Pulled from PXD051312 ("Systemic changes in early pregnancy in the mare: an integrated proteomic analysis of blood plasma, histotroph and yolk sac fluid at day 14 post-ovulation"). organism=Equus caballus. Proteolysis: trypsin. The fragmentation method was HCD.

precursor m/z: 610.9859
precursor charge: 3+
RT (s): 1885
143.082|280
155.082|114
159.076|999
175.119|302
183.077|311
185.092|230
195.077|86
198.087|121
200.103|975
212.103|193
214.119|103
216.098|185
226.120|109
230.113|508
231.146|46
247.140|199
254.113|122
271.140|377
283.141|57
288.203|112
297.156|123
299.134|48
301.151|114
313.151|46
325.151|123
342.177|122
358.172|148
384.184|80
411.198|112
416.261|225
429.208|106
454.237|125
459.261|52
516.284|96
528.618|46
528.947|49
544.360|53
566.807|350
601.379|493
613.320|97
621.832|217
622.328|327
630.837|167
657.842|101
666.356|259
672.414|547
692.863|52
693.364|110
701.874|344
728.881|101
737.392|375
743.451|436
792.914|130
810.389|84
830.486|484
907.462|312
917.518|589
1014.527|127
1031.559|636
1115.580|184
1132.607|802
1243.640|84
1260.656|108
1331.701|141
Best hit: SAAQAAAQTNSSAAGKQLR (99%)
Modifications: none
Monoisotopic mass: 1829.9344 Da
Share of listed intensity explained: 84%
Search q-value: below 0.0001
Organism: Equus caballus
Residues whose order the peaks leave open: S1-A2
Fragment assignments: {"AA internal": 143.082, "b2+": 159.076, "y1+": 175.119, "TN-H2O internal": 198.087, "AQ internal": 200.103, "b3-H2O+": 212.103, "AAA internal": 214.119, "TN internal": 216.098, "b3+": 230.113, "AAQ internal": 271.140, "AQT-H2O internal": 283.141, "y2+": 288.203, "AQT internal": 301.151, "AAQA internal": 342.177, "b4+": 358.172, "b5-H2O+": 411.198, "y3+": 416.261, "b5+": 429.208, "y9++": 459.261, "y10++": 516.284, "y4+": 544.360, "y11++": 566.807, "y5+": 601.379, "y12-H2O++": 621.832, "y12-NH3++": 622.328, "y12++": 630.837, "y13-NH3++": 657.842, "y13++": 666.356, "y6+": 672.414, "y14-H2O++": 692.863, "y14-NH3++": 693.364, "y14++": 701.874, "y15-NH3++": 728.881, "y15++": 737.392, "y7+": 743.451, "y16-NH3++": 792.914, "y8+": 830.486, "y9+": 917.518, "y10-NH3+": 1014.527, "y10+": 1031.559, "y11-NH3+": 1115.580, "y11+": 1132.607, "y12-NH3+": 1243.640, "y12+": 1260.656, "y13+": 1331.701}